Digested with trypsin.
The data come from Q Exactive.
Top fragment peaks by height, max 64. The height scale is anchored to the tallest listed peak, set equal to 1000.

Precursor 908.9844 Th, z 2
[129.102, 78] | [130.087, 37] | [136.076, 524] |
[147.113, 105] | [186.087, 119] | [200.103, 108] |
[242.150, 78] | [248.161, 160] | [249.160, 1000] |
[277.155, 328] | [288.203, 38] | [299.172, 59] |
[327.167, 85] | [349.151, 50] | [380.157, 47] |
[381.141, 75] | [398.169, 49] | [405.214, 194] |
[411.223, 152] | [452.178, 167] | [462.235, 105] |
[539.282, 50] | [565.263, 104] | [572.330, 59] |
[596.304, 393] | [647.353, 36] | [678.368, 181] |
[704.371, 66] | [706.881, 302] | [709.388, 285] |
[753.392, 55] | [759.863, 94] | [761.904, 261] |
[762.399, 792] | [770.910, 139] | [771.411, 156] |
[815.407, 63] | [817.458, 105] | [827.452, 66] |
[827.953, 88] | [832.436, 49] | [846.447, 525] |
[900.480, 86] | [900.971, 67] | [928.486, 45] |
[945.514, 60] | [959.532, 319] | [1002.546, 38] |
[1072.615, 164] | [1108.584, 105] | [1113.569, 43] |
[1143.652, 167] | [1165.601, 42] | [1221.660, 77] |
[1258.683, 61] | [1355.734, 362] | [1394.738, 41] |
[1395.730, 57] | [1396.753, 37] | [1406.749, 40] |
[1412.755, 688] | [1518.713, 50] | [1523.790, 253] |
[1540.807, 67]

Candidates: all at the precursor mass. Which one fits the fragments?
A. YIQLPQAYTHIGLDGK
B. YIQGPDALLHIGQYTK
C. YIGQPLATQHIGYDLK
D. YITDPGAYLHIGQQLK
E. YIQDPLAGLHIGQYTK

Best fit: B

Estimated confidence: confident
Peaks accounted for: y1-H2O at 129.10 | y1-NH3 at 130.09 | Imm-Y at 136.08 | y1 at 147.11 | QG internal at 186.09 | IQ internal at 242.15 | y2 at 248.16 | a2 at 249.16 | b2 at 277.16 | IQG internal at 299.17 | GQY internal at 349.15 | QGPD internal at 398.17 | b3 at 405.21 | y3 at 411.22 | b4 at 462.24 | y4 at 539.28 | y10 2+ at 572.33 | y5 at 596.30 | PDALLH internal at 647.35 | y12 2+ at 678.37 | y13 2+ at 706.88 | y6 at 709.39 | y14-H2O 2+ at 761.90 | y14-NH3 2+ at 762.40 | y14 2+ at 770.91 | y14 2+ isotope at 771.41 | y15 2+ at 827.45 | y15 2+ isotope at 827.95 | y7 at 846.45 | y8 at 959.53 | y9 at 1072.62 | b10 at 1108.58 | y10 at 1143.65 | b11 at 1221.66 | y11 at 1258.68 | y12 at 1355.73 | y13-H2O at 1394.74 | y13-NH3 at 1395.73 | y13-NH3 isotope at 1396.75 | b13 at 1406.75 | y13 at 1412.76 | y14-NH3 at 1523.79 | y14 at 1540.81